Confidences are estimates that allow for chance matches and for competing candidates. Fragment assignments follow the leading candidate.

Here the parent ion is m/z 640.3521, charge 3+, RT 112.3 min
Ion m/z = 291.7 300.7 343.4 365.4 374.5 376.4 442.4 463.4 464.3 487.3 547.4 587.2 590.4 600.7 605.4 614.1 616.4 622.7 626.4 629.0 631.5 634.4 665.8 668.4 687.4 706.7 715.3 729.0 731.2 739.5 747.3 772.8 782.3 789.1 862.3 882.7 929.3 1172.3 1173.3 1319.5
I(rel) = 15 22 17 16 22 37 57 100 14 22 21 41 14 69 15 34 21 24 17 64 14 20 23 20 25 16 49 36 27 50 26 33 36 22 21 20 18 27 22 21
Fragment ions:
y1 +K[TMT6plex]	376.4
y2 +S	463.4
y3^2 +H	300.7
y4 +F	747.3
y5 +D	862.3
y8^2 +NFQ	626.4
y10^2 +PE	739.5
y11^2 +V	789.1
b1 +[TMT6plex]-L	343.4
b2 +V	442.4
b4 +PE	668.4
b5 +N	782.3
b6 +F	929.3
b8^2 +QD	587.2
b9 +F	1319.5
b10^2 +H	729.0
b11^2 +S	772.8
prec-H2O^3	634.4
y2+i	464.3
First choice: [TMT6plex]-LVPENFQDFHSK[TMT6plex]
ID confidence: very strong
PTMs: a TMT 6/10/11-plex tag on the N-terminus and a TMT 6/10/11-plex tag on K12 | Elemental formula: C83[13C]8H137N19[15N]2O24 | Monoisotopic mass: 1918.0354 Da | Error: -0.5 ppm | Matched intensity: 52% | Bond coverage: 10 of 11 | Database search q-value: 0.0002 | Protein match: Laminin subunit alpha-1 (LAMA1, P25391) | Protein's organism: Homo sapiens | Observed mass: 1918.034 Da

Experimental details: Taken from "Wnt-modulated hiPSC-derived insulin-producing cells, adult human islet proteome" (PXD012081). The sample was prepared from Homo sapiens. Enzymatic digestion was performed using trypsin. Mass spectrometer Orbitrap Fusion, fragmentation CID. Low-resolution MS/MS; allow 0.5 m/z on fragment masses.